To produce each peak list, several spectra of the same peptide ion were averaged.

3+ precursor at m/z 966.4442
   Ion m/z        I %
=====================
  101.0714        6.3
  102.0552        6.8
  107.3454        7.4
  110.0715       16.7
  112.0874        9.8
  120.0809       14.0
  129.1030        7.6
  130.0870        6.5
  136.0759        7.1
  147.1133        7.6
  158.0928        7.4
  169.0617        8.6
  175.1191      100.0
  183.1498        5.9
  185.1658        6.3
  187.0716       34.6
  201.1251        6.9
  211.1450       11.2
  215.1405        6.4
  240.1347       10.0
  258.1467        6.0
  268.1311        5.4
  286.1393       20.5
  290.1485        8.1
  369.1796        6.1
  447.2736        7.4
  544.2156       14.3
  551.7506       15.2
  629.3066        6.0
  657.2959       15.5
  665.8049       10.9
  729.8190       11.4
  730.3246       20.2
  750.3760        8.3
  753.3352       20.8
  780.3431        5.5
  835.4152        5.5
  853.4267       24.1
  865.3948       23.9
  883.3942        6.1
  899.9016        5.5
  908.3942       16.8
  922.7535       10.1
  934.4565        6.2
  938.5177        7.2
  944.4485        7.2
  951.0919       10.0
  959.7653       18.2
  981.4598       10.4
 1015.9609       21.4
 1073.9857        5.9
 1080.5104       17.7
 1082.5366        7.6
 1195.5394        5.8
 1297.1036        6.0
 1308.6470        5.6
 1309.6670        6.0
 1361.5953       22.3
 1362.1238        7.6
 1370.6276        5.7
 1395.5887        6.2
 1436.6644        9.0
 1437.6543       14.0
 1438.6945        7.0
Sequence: EGVITVED[Methylthio]GTGLQDELDVVEGMQFDR
Match probability: 90%
Close rivals: none
Formula: C121H193N31O47S2
Intensity explained: 40%
Order not fixed by the main ion series: E1-G2, I4-D14, V19-E20, G21-F24
Peak assignments: {"101.0714": "immonium Q", "102.0552": "a1+", "112.0874": "immonium R-NH3", "120.0809": "immonium F", "158.0928": "y1-NH3+", "169.0617": "b2-H2O+", "175.1191": "y1+", "187.0716": "b2+", "258.1467": "a3+", "268.1311": "b3-H2O+", "286.1393": "b3+", "290.1485": "y2+", "753.3352": "y6+", "981.4598": "y8+", "1080.5104": "y9+", "1195.5394": "y10+", "1308.6470": "y11+", "1309.6670": "y11+ M+1", "1437.6543": "y12+"}

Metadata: The sample is from Escherichia coli. The spectra were recorded with HCD fragmentation.